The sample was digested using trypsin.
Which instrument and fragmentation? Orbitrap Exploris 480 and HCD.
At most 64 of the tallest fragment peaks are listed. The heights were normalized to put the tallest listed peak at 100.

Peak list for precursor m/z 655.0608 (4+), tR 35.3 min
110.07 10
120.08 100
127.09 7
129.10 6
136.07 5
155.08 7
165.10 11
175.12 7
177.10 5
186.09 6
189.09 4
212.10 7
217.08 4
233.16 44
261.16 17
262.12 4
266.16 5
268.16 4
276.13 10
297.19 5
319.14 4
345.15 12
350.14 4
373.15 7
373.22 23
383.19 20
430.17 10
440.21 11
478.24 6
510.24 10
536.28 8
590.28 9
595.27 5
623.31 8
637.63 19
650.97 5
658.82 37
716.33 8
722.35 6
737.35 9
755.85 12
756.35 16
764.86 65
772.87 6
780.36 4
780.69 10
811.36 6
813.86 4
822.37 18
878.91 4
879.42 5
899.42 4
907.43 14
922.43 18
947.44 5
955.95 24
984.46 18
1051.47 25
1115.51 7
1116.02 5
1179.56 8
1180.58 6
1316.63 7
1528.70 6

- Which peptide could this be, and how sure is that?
  IFQGGFGPGLDPDHKEGQNSYPTR (0.99)

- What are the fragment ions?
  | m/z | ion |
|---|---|
| 110.07 | imm(H) |
| 120.08 | imm(F) |
| 127.09 | int GP-CO |
| 136.07 | imm(Y) |
| 155.08 | int GP |
| 175.12 | y(1) |
| 186.09 | int QG |
| 212.10 | int GPG |
| 233.16 | a(2) |
| 261.16 | b(2) |
| 262.12 | int GGF |
| 266.16 | int HK |
| 268.16 | int PGL |
| 276.13 | int FQ |
| 319.14 | int GGFG |
| 350.14 | int PDH |
| 373.22 | y(3) |
| 383.19 | int PGLD |
| 478.24 | int PDHK |
| 510.24 | y(13)^3+ |
| 536.28 | y(4) |
| 590.28 | y(10)^2+ |
| 595.27 | int PGLDPD |
| 623.31 | y(5) |
| 637.63 | y(17)^3+ |
| 658.82 | y(11)^2+ |
| 716.33 | y(12)^2+ |
| 737.35 | y(6) |
| 755.85 | y(13)-H2O^2+ |
| 756.35 | y(13)-NH3^2+ |
| 764.86 | y(13)^2+ |
| 813.86 | y(14)-NH3^2+ |
| 822.37 | y(14)^2+ |
| 878.91 | y(15)^2+ |
| 907.43 | y(16)^2+ |
| 922.43 | y(8) |
| 947.44 | y(17)-NH3^2+ |
| 955.95 | y(17)^2+ |
| 984.46 | y(18)^2+ |
| 1051.47 | y(9) |
| 1179.56 | y(10) |
| 1316.63 | y(11) |
| 1528.70 | y(13) |